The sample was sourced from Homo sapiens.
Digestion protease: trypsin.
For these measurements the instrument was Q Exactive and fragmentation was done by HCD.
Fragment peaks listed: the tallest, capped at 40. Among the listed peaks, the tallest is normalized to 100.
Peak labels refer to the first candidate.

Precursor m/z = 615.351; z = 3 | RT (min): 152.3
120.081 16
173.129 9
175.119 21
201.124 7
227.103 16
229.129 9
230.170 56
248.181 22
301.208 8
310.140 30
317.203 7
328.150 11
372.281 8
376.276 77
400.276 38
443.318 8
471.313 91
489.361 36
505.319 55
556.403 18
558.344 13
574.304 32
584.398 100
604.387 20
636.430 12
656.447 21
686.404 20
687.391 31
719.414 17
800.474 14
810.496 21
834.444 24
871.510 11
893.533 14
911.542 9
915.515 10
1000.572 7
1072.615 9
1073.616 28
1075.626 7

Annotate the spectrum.
376.276 y1 +K[+229.1629], 505.319 y2 +E, 604.387 y3 +V, 719.414 y4 +D, 834.444 y5 +D, 400.276 b2 +[+229.1629]-GI, 471.313 b3 +A, 584.398 b4 +L, 810.496 b6 +PE, 911.542 b7 +T, 893.533 b7-H2O, 372.281 a2, 443.318 a3, 556.403 a4, 173.129 internal-TV-CO, 201.124 internal-TV, 227.103 internal-PE, 310.140 internal-PET-H2O, 328.150 internal-PET, 230.170 cleaved tag

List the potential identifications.
- [+229.1629]-GIALPETVDDVEK[+229.1629] (99%)

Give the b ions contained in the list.
b2, b3, b4, b6 and b7.

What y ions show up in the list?
y1, y2, y3, y4 and y5.